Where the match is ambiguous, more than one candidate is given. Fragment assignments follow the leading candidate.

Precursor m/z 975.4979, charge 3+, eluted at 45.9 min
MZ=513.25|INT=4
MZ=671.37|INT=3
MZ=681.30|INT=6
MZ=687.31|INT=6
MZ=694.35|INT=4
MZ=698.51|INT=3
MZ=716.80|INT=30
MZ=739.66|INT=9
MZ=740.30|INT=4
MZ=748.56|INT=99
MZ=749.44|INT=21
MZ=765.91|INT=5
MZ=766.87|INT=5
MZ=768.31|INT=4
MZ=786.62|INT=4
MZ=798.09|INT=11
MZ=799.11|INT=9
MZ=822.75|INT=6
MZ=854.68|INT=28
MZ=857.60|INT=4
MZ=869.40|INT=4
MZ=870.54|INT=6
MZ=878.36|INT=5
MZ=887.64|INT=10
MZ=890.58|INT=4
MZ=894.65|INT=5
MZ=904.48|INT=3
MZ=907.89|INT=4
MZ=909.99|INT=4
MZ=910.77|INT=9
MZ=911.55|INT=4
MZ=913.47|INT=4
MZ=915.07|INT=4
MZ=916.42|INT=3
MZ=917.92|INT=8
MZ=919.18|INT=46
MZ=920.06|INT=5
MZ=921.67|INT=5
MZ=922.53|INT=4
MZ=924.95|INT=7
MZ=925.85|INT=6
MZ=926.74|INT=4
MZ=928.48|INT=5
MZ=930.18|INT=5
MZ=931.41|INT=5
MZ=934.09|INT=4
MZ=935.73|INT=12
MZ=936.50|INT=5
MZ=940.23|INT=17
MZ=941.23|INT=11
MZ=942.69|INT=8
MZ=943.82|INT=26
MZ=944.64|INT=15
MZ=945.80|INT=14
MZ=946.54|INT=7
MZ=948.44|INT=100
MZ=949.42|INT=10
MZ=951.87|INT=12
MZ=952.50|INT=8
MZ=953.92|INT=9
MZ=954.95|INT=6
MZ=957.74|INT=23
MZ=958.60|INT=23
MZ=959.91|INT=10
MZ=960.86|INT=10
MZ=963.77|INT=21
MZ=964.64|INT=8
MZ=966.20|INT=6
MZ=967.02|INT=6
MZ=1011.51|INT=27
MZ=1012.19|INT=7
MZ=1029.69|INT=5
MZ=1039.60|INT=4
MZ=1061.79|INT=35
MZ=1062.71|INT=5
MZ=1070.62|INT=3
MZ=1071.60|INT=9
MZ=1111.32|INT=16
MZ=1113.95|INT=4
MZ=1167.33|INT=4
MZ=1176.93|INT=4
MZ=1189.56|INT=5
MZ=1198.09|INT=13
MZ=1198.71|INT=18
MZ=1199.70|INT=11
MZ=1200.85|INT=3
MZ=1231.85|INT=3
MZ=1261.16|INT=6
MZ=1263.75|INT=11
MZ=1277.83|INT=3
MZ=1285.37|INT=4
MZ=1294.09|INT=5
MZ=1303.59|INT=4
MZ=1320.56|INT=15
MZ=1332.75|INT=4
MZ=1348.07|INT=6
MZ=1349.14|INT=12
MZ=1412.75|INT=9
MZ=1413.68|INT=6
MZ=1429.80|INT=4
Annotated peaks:
698.51 → y7
748.56 → y15^2+
798.09 → y16^2+
919.18 → y18^2+
1011.51 → y20^2+
1061.79 → y21^2+
1111.32 → y22^2+
904.48 → b8
1429.80 → b13
1412.75 → b13-17
854.68 → y17^2+ or y8
1198.09 → y23^2+ or b23^2+
1413.68 → b13-17 isotope
Proposed peptide: QTGNEC[Propionamide]VTAIEIVPATPAGM[Oxidation]RPAANVAR
Reliability: 0.25
Other contenders: QTGNEC[Propionamide]VTAIEIVPATPAGMRP[Oxidation]AANVAR (0.05)
These differ only in where the modification sits.
Neutral mass: 2923.472 Da

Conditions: This sample is of Canis lupus familiaris origin. Sample details: treatment: GST-galectin 8 pull-down; extract: apical biotinylation and two-step affinity purification. The protease here was trypsin. The instrument was LTQ Orbitrap Elite, and the fragmentation method was CID. Low-resolution MS/MS; allow 0.5 m/z on fragment masses.